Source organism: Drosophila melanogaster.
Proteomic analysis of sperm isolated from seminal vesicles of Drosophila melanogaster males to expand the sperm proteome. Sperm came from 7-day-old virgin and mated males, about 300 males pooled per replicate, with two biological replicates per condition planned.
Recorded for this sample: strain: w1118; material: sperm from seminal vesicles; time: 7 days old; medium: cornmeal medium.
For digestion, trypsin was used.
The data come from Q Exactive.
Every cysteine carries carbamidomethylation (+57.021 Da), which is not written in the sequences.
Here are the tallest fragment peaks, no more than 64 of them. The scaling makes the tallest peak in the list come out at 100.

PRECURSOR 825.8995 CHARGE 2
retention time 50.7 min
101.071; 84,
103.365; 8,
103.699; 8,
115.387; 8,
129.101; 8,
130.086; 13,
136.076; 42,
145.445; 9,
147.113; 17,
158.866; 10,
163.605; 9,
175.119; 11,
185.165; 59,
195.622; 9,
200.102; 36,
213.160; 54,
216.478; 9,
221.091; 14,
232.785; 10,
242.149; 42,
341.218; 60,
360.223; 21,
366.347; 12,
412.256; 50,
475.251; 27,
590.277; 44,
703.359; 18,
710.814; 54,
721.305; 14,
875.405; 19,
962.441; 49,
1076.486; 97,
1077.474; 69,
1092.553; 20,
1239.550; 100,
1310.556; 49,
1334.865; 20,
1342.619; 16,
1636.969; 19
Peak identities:
ion	m/z
Imm-Q	101.071
y1-H2O	129.101
y1-NH3	130.086
Imm-Y	136.076
y1	147.113
a2	185.165
internal QA	200.102
b2	213.160
internal LQ	242.149
b3	341.218
y3	360.223
b4	412.256
y4	475.251
y5	590.277
y6	703.359
y13-H2O^2+	710.814
y8	875.405
y9	962.441
y10	1076.486
y11	1239.550
Top hit: VLQAYNSGDIDDNVK 99%
PTMs: none
Precursor error: -3.2 ppm
Intensity explained: 73%
Cleavages seen: 11 of 14
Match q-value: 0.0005
Neutral mass: 1649.784 Da